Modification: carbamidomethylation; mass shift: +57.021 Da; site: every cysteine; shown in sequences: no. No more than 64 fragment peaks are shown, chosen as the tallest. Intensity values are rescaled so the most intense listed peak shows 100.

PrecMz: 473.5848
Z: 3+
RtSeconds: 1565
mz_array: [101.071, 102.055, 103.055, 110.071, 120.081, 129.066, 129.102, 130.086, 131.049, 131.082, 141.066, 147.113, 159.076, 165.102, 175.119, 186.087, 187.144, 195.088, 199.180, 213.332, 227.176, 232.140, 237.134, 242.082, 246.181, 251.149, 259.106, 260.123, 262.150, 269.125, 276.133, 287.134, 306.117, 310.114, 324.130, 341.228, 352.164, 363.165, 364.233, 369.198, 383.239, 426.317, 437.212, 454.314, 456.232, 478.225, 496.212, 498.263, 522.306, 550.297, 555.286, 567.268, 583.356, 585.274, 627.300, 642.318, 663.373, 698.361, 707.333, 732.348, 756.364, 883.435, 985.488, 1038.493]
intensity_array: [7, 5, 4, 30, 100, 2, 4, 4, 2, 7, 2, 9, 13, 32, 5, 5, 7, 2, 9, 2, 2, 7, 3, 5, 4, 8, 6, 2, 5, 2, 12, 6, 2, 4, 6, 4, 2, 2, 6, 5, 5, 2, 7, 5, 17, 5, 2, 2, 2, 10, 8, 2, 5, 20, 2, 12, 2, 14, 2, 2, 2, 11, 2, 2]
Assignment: ILHGELNSGDHVK
Conf.: very high, 99%
Error: +0.8 ppm; Cleavages seen: 10 of 12; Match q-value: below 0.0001; Neutral mass: 1417.733 Da; Residues whose order the peaks leave open: G4-E5
Assigned peaks:
| m/z | ion |
|---|---|
| 102.055 | Imm-E |
| 110.071 | Imm-H |
| 129.102 | y1-H2O |
| 130.086 | y1-NH3 |
| 147.113 | y1 |
| 199.180 | a2 |
| 227.176 | b2 |
| 246.181 | y2 |
| 306.117 | HGE-H2O internal |
| 310.114 | GDH internal |
| 324.130 | HGE internal |
| 364.233 | b3 |
| 383.239 | y3 |
| 437.212 | LHGE internal |
| 498.263 | y4 |
| 522.306 | a5 |
| 550.297 | b5 |
| 555.286 | y5 |
| 642.318 | y6 |
| 663.373 | b6 |
| 756.364 | y7 |
| 1038.493 | y10-NH3 |

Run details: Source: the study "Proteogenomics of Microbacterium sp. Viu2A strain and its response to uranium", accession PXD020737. Origin (species): Microbacterium sp. Sample conditions: strain: Viu2A. For digestion, trypsin was used. Instrument: Q Exactive HF.